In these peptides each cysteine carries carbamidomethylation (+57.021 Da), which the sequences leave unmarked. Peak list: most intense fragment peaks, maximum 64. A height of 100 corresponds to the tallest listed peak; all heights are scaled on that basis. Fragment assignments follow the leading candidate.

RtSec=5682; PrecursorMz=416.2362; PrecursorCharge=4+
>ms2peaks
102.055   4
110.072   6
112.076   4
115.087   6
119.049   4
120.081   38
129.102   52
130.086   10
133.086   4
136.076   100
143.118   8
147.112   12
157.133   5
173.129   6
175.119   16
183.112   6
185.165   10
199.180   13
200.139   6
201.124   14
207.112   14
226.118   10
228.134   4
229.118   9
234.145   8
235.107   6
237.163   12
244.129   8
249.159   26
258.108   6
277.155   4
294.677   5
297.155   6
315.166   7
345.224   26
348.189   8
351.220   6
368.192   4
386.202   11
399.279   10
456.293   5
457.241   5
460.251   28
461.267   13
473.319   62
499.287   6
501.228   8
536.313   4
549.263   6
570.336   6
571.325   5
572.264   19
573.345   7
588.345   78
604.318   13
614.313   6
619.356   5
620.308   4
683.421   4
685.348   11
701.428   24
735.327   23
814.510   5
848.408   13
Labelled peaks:
* 136.076 = immonium Y
* 588.345 = y5
* 473.319 = y4
* 129.102 = y1-H2O
* 249.159 = a2
* 701.428 = y6
* 207.112 = YA-CO internal
* 201.124 = DI-CO internal
* 848.408 = b8
* 237.163 = y4++
* 147.112 = y1
* 386.202 = ADKA internal
* 130.086 = y1-NH3
* 399.279 = y3-NH3
* 229.118 = DI internal
* 244.129 = DK internal
* 348.189 = b3
* 315.166 = ADK internal
* 258.108 = AAD internal
* 235.107 = YA internal
* 570.336 = y5-H2O
* 200.139 = y3-NH3++
* 351.220 = y6++
* 571.325 = y5-NH3
* 814.510 = y7
* 294.677 = y5++
* 456.293 = y4-NH3
* 277.155 = b2
* 536.313 = y10++
* 683.421 = y6-H2O
Matches: {"IYADKAADIIDGLRK": "99%"}
Molecular formula: C74H124N20O23 | Precursor error: +0.5 ppm | From protein: Paired amphipathic helix protein Sin3a (SIN3A, Q96ST3) | Species: Homo sapiens | Observed mass: 1660.916 Da

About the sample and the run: The sample under study is from Homo sapiens. Conditions of this sample: material: peripheral blood mononuclear cells; treatment: inflammatory stimulation; extract: nuclear proteins; method: Q Exactive LC-MS/MS. Cleaved with trypsin. Precursor fragmentation: HCD.